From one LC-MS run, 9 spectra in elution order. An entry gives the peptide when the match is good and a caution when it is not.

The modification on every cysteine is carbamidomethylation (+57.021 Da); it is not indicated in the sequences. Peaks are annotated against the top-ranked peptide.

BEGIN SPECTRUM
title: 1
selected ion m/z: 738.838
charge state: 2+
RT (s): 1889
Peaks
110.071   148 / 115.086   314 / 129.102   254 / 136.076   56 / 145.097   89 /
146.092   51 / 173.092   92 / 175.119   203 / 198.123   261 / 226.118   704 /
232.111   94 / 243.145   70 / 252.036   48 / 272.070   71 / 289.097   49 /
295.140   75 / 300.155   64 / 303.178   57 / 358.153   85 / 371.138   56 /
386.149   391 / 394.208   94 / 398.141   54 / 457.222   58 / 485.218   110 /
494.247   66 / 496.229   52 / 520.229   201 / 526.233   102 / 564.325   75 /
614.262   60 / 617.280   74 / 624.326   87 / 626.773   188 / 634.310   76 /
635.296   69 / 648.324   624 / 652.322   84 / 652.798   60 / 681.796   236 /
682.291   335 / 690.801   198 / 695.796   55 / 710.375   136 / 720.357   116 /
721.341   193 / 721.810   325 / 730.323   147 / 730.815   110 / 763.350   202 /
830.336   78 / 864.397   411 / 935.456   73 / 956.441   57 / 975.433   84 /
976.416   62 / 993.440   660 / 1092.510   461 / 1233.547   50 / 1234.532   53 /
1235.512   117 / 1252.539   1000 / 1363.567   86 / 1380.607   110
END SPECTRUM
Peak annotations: 956.441 y8 | 1233.547 y11 | 617.280 y11++ | 652.798 y12++ | 173.092 b2 | 226.118 b3-H2O | 145.097 a2 | 730.323 parent-NH3++ | 110.071 imm(H) | 136.076 imm(Y)
Possible identities:
- TAAGGYSDDINKQH, outside chance

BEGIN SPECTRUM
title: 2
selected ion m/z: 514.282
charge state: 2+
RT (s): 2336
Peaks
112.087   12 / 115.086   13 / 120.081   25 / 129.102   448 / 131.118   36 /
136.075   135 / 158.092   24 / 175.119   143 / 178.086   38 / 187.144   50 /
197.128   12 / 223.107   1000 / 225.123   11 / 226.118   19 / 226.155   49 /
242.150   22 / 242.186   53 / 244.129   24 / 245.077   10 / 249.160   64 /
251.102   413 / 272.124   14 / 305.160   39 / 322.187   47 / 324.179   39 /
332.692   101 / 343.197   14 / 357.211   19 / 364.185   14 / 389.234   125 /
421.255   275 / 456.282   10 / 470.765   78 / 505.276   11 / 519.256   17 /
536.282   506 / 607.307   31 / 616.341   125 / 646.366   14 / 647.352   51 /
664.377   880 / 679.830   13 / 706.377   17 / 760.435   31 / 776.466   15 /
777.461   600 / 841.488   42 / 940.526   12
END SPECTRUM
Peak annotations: 175.119 y1 | 322.187 y2 | 421.255 y3 | 536.282 y4 | 664.377 y5 | 332.692 y5++ | 777.461 y6 | 389.234 y6++ | 940.526 y7 | 470.765 y7++ | 251.102 b2 | 364.185 b3 | 607.307 b5 | 706.377 b6 | 158.092 y1-NH3 | 305.160 y2-NH3 | 519.256 y4-NH3 | 646.366 y5-H2O | 647.352 y5-NH3 | 324.179 y5-NH3++ | 760.435 y6-NH3 | 223.107 a2 | 505.276 parent-H2O++ | 242.186 internal IK | 244.129 internal KD | 343.197 internal KDV | 357.211 internal IKD | 456.282 internal IKDV | 112.087 imm(R-NH3) | 120.081 imm(F) | 136.075 imm(Y)
Possible identities:
- SYIKDVFR, uncertain
- SYLKDVFR, uncertain
The sequence fits with Ile and with Leu.

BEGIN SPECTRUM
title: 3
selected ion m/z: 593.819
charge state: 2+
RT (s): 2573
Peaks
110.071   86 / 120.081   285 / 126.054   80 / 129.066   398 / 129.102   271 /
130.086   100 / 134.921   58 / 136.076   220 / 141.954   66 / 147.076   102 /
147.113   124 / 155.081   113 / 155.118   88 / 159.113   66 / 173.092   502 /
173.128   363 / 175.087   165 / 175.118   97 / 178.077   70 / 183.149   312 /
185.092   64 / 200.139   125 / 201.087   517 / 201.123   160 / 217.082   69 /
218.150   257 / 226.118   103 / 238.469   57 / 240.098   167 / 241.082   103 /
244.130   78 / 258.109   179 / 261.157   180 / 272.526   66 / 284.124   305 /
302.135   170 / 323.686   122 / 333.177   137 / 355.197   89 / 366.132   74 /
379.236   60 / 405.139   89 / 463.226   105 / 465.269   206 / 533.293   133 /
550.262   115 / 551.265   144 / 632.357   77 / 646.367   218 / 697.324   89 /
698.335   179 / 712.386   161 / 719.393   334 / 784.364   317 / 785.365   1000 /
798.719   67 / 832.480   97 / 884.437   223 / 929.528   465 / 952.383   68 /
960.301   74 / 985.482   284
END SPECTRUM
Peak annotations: 147.113 y1 | 218.150 y2 | 333.177 y3 | 533.293 y5 | 632.357 y6 | 719.393 y7 | 832.480 y8 | 929.528 y9 | 465.269 y9++ | 258.109 b2 | 129.102 y1-H2O | 130.086 y1-NH3 | 200.139 y2-H2O | 201.123 y2-NH3 | 240.098 b2-H2O | 241.082 b2-NH3
Possible identities:
- EQPISVSIDAK, secure
Backbone bonds with an ion: 8 of 10

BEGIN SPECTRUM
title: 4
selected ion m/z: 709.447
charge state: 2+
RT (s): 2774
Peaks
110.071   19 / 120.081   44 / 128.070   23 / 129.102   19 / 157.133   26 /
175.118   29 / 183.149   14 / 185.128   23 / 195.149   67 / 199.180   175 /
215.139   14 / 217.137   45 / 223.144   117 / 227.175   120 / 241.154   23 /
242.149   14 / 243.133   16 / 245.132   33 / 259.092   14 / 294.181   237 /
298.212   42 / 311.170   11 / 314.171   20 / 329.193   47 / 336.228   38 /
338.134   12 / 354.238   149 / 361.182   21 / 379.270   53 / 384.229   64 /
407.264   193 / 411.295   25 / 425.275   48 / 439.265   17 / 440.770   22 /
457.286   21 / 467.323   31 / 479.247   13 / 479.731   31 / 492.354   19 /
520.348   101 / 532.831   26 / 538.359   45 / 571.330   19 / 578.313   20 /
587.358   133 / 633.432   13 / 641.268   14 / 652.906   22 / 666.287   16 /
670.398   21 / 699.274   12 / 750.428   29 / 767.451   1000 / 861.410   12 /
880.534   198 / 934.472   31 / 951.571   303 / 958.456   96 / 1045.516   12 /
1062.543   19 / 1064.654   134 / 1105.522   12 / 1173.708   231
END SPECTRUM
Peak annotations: no assignments
Possible identities: unidentified

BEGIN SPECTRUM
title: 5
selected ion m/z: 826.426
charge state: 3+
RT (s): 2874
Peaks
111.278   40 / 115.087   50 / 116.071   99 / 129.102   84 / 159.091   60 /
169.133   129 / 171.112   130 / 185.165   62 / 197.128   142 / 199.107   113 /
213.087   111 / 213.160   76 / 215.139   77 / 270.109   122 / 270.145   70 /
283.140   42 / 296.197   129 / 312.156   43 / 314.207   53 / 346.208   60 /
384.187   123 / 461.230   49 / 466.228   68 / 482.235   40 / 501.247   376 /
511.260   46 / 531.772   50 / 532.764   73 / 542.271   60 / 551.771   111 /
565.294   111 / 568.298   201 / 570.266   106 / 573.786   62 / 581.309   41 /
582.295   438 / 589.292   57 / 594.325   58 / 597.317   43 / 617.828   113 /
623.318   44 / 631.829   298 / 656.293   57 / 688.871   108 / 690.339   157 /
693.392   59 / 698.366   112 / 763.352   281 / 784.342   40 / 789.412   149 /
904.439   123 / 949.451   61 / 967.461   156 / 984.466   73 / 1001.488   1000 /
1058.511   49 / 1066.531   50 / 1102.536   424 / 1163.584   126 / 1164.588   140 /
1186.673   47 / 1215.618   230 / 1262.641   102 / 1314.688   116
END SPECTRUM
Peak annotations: 346.208 y3 | 589.292 y5 | 690.339 y6 | 789.412 y7 | 904.439 y8 | 1001.488 y9 | 501.247 y9++ | 1102.536 y10 | 551.771 y10++ | 1215.618 y11 | 1314.688 y12 | 199.107 b2 | 270.145 b3 | 384.187 b4 | 570.266 b5 | 698.366 b6 | 967.461 b9 | 532.764 b10++ | 1163.584 b11 | 582.295 b11++ | 1262.641 b12 | 631.829 b12++ | 1066.531 b20++ | 129.102 y1-H2O | 984.466 y9-NH3 | 949.451 b9-H2O | 573.786 b11-NH3++ | 623.318 b12-NH3++ | 171.112 a2 | 542.271 a5 | 169.133 internal PV-CO | 185.165 internal VI-CO | 197.128 internal PV | 213.087 internal DP | 213.160 internal VI | 215.139 internal IT | 270.109 internal PGD | 283.140 internal PAN | 296.197 internal PVV | 312.156 internal DPV | 314.207 internal VIT | 466.228 internal PGDPV | 565.294 internal PGDPVV | 597.317 internal PANWK | 159.091 imm(W) | 1164.588 b11 M+1
Possible identities:
- TPANWKPGDPVVITPDVTNEQAK, secure
Backbone bonds with an ion: 16 of 22

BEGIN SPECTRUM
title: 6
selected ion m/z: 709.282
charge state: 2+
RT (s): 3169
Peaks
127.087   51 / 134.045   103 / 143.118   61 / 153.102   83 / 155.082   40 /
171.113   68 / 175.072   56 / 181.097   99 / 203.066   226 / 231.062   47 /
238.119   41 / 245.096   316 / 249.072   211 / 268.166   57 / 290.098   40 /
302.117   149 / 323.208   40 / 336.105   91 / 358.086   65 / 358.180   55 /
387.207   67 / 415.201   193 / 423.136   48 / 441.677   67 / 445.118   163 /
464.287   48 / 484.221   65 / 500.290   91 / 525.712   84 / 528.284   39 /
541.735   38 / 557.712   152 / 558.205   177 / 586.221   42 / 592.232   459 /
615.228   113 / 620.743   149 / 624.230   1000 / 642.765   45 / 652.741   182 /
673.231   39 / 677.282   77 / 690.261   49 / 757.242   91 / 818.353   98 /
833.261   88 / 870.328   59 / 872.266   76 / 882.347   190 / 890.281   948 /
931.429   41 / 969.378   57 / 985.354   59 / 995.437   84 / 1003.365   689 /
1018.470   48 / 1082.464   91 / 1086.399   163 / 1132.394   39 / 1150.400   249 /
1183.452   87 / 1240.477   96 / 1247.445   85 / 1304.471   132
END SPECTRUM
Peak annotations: 134.045 y1 | 249.072 y2 | 336.105 y3 | 423.136 y4 | 673.231 y6 | 833.261 y7 | 890.281 y8 | 1003.365 y9 | 1150.400 y10 | 1247.445 y11 | 1304.471 y12 | 171.113 b2 | 268.166 b3 | 415.201 b4 | 528.284 b5 | 882.347 b8 | 995.437 b9 | 1082.464 b10 | 231.062 y2-H2O | 872.266 y8-H2O | 985.354 y9-H2O | 1086.399 y10-CH4SO | 1132.394 y10-H2O | 1183.452 y11-CH4SO | 1240.477 y12-CH4SO | 153.102 b2-H2O | 464.287 b5-CH4SO | 818.353 b8-CH4SO | 931.429 b9-CH4SO | 1018.470 b10-CH4SO | 143.118 a2 | 387.207 a4 | 500.290 a5 | 677.282 parent-CH4SO++ | 127.087 internal GP-CO | 155.082 internal GP | 175.072 internal SS | 203.066 internal SD | 245.096 internal PM[Oxidation] | 290.098 internal SSD | 302.117 internal GPM[Oxidation] | 358.180 internal PM[Oxidation]I
Possible identities:
- LGPM[Oxidation]IGCDLSSDD with a sodium ion in place of a proton (+21.982 Da); the site is not settled, probable

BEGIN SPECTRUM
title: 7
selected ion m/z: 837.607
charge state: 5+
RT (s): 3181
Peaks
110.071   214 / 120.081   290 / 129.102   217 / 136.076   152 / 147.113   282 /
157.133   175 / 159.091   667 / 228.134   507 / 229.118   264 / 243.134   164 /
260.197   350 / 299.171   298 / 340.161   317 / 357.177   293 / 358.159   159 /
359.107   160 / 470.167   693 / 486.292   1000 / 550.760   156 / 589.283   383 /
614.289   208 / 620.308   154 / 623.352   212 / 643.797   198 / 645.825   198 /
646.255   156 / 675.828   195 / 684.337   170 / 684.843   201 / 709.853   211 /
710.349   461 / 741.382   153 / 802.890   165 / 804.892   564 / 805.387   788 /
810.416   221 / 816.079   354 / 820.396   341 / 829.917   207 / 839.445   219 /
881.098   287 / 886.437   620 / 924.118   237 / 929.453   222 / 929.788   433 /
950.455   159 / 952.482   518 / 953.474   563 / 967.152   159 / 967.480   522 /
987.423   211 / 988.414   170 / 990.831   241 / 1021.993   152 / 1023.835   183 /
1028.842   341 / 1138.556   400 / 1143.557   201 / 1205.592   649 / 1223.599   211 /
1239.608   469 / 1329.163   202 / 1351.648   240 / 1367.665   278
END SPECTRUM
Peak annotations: 147.113 y1 | 260.197 y2 | 486.292 y4 | 623.352 y5 | 952.482 y8 | 1138.556 y9 | 1239.608 y10 | 620.308 y10++ | 1367.665 y11 | 684.337 y11++ | 1329.163 y23++ | 886.437 y23+++ | 929.453 y24+++ | 967.152 y25+++ | 990.831 y26+++ | 1028.842 y27+++ | 228.134 b2 | 357.177 b3 | 646.255 b5 | 987.423 b8 | 129.102 y1-H2O | 675.828 y11-NH3++ | 953.474 y17-H2O++ | 229.118 internal VE | 243.134 internal Q[Deamidated]L | 299.171 internal LNA | 110.071 imm(H) | 159.091 imm(W) | 684.843 y11++ M+1 | 929.788 y24+++ M+1 | 967.480 y25+++ M+1
Possible identities:
- LNECQ[Deamidated]LNNLNALEPDHRVESEGGLIQTWNSQHPELK, outside chance
- LN[Deamidated]ECQLNNLNALEPDHRVESEGGLIQTWNSQHPELK, outside chance
- LNECQLNN[Deamidated]LNALEPDHRVESEGGLIQTWNSQHPELK, outside chance
- LNECQLN[Deamidated]NLNALEPDHRVESEGGLIQTWNSQHPELK, outside chance
The doubt is over which residue is modified.
Species: Glycine max

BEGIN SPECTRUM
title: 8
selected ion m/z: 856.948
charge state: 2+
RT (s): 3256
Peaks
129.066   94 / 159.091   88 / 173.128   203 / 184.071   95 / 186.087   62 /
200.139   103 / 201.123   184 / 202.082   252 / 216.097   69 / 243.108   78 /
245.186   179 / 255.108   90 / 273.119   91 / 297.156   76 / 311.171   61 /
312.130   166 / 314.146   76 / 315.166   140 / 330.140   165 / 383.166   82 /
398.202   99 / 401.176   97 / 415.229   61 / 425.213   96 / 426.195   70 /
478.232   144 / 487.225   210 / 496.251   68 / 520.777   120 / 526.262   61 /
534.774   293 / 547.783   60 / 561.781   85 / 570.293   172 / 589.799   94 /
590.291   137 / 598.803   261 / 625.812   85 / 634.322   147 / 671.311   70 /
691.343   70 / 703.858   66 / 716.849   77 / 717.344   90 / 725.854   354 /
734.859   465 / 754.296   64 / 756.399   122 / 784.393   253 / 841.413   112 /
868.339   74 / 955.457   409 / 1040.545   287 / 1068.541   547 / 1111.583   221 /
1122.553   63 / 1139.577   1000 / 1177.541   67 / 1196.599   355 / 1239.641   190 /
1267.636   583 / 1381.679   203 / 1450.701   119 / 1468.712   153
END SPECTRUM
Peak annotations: 245.186 y2 | 216.097 b2 | 487.225 b4 | 671.311 b6 | 784.393 b7 | 841.413 b8 | 955.457 b9 | 478.232 b9++ | 1068.541 b10 | 534.774 b10++ | 1139.577 b11 | 570.293 b11++ | 1196.599 b12 | 598.803 b12++ | 1267.636 b13 | 634.322 b13++ | 1381.679 b14 | 691.343 b14++ | 1468.712 b15 | 734.859 b15++ | 526.262 b10-NH3++ | 1122.553 b11-NH3 | 561.781 b11-NH3++ | 589.799 b12-H2O++ | 590.291 b12-NH3++ | 625.812 b13-NH3++ | 1450.701 b15-H2O | 725.854 b15-H2O++ | 756.399 a7 | 1040.545 a10 | 1111.583 a11 | 1239.641 a13 | 129.066 internal AG | 173.128 internal SI-CO | 184.071 internal NS-H2O | 186.087 internal AN | 201.123 internal SI | 202.082 internal NS | 243.108 internal GAN | 255.108 internal ANS-H2O | 273.119 internal ANS | 297.156 internal NSL-H2O | 314.146 internal AGAN | 315.166 internal NSL | 330.140 internal GANS
Possible identities:
- TNDRPSIGNLAGANSLL, secure
Backbone bonds with an ion: 12 of 16

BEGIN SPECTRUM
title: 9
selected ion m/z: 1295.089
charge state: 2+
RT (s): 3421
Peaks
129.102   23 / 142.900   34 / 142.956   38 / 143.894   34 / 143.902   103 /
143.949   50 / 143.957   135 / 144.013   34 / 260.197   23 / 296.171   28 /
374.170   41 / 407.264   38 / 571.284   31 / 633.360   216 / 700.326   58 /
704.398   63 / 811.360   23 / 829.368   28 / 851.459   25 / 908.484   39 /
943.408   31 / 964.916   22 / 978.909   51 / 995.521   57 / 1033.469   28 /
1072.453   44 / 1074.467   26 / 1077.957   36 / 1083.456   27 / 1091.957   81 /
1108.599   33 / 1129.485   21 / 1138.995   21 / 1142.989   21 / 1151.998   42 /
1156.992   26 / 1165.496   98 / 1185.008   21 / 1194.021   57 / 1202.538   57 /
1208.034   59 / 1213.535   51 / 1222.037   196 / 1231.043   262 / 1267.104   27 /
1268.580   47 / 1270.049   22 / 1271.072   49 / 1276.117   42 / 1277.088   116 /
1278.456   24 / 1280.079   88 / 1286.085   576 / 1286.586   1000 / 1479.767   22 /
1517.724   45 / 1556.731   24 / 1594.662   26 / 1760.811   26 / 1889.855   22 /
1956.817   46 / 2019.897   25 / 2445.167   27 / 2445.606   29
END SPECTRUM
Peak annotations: 260.197 y2 | 407.264 y3 | 633.360 y5 | 704.398 y6 | 851.459 y7 | 908.484 y8 | 995.521 y9 | 1108.599 y10 | 1479.767 y14 | 1760.811 y16 | 1889.855 y17 | 1074.467 y19++ | 1202.538 y21++ | 571.284 b5 | 700.326 b6 | 829.368 b7 | 943.408 b8 | 1594.662 b14 | 1956.817 b18 | 978.909 b18++ | 1091.957 b20++ | 1165.496 b21++ | 1222.037 b22++ | 129.102 y1-H2O | 1129.485 y20-H2O++ | 1194.021 y21-NH3++ | 296.171 b3-H2O | 811.360 b7-H2O | 1083.456 b20-NH3++ | 1156.992 b21-NH3++ | 1213.535 b22-NH3++ | 1286.085 parent-H2O++ | 1286.586 parent-NH3++ | 374.170 internal PEF
Possible identities:
- GKQQEEENEGSNILSGFAPEFLK with a calcium ion in place of two protons (+37.947 Da) (unlocalised), probable
Species: Glycine max

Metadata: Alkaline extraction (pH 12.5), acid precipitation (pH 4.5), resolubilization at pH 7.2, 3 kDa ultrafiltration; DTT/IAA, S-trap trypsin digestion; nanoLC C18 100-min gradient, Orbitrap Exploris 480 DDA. Conditions of this sample: organism: Glycine max; material: soybean protein isolate; extract: alkaline extraction, acid precipitation, soluble at pH 7.2, ultrafiltration 3 kDa. The enzyme used for digestion was trypsin. Instrument used: Orbitrap Exploris 480. Fragmentation used: HCD.